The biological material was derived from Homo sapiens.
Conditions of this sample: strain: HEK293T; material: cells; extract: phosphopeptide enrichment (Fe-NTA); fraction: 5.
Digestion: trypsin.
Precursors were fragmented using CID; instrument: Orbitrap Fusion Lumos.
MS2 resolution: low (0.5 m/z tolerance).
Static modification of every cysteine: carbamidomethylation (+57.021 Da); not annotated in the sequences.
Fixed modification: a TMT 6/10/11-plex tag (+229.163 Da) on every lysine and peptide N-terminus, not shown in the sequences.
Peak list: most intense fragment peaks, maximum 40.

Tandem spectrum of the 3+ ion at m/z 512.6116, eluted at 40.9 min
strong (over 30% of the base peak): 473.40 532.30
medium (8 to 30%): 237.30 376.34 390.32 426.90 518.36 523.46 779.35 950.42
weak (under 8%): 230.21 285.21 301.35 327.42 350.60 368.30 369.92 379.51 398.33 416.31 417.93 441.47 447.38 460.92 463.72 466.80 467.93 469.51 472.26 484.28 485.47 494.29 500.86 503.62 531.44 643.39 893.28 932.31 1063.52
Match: ADS[Phospho]PVNGLPK
Conf.: 0.99
Elemental formula: C59[13C]8H113N14[15N]2O22P
Theoretical neutral mass: 1534.8162 Da
Precursor mass error: -2.1 ppm
Explained intensity: 83%
Order not shown by the fragments: A1-V5
Ion assignments:
237.30 → y2++
376.34 → y1+
379.51 → y5++
390.32 → b5++
426.90 → b7-H3PO4++
447.38 → b6++
466.80 → b7-H2O++
473.40 → y2+
523.46 → b8-H2O++
532.30 → b8++
643.39 → y4+
779.35 → b5+
893.28 → b6+
950.42 → b7+
1063.52 → b8+